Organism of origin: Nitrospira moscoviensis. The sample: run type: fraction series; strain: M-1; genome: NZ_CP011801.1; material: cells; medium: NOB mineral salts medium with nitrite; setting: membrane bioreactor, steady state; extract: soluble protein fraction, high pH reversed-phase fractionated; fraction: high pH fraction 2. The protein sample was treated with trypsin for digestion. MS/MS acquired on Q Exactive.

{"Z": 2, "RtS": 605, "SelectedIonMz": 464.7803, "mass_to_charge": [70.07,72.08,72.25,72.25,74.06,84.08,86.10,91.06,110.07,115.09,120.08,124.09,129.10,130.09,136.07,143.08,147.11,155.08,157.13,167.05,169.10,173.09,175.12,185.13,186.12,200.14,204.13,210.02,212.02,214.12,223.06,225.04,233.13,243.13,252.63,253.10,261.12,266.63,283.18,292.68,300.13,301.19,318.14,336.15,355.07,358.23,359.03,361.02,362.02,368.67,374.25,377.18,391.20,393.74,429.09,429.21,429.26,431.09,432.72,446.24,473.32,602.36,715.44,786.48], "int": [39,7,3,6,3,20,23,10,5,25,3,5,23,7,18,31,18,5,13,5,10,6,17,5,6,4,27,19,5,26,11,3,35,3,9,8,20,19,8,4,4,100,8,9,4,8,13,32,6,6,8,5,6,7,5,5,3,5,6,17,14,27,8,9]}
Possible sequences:
1. AAALEVAKR (99%)
Modifications: none
Chemical formula: C40H73N13O12
Monoisotopic mass: 927.5502 Da
Protein: Carbamoyl phosphate synthase large chain (carB, A0A0K2GFT3)
Location: 965-973
Taxon: Nitrospira moscoviensis
Order not shown by the fragments: A7-K8
Annotation:
175.12 → y1+
374.25 → y3+
473.32 → y4+
602.36 → y5+
715.44 → y6+
358.23 → y6++
786.48 → y7+
393.74 → y7++
429.26 → y8++
143.08 → b2+
214.12 → b3+
292.68 → y5-H2O++
115.09 → a2+
186.12 → a3+
72.08 → immonium V
84.08 → immonium K-NH3
86.10 → immonium L/I